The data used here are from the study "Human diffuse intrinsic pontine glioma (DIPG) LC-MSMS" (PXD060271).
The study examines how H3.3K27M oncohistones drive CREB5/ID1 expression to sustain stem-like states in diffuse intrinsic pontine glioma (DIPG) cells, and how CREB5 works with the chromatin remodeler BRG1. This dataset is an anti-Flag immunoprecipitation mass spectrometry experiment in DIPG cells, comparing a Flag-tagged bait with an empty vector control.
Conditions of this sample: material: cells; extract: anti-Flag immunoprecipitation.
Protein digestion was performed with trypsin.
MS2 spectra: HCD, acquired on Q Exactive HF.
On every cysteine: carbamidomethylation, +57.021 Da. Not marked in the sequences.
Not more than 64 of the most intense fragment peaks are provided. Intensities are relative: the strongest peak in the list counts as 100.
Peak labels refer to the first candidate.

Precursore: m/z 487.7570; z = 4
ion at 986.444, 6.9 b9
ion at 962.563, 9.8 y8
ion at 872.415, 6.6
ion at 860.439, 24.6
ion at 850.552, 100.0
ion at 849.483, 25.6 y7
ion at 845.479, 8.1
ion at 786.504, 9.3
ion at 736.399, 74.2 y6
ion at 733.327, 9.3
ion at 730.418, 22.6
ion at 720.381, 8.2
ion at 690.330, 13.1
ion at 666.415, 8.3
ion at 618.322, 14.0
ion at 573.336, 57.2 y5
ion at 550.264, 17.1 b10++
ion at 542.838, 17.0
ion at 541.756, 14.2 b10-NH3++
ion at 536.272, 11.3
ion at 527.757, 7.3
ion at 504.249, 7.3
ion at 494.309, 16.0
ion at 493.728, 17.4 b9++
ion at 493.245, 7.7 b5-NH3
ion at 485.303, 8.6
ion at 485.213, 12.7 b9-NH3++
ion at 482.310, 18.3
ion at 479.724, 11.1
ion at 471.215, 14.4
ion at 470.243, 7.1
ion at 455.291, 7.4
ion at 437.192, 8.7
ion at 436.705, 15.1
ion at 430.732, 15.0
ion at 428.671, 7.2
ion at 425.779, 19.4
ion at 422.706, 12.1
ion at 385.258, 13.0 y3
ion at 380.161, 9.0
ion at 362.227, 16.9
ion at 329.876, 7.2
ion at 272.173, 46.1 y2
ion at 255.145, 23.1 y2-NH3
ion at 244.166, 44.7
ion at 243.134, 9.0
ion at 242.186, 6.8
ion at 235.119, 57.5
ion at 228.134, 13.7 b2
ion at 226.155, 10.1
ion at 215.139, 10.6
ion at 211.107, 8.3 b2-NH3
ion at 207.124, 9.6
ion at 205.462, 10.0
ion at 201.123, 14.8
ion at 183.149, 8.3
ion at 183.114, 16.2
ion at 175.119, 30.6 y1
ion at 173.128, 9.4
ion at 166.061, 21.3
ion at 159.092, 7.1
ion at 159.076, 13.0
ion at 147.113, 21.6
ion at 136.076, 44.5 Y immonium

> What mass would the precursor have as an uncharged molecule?
Subtract 1.00728 from the m/z and multiply the result by 4: 1946.999 Da.

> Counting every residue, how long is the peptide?
Peptide length = 17 residues.

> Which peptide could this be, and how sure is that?
LNGPQDHSHLLYSTIPR
Confidence: secure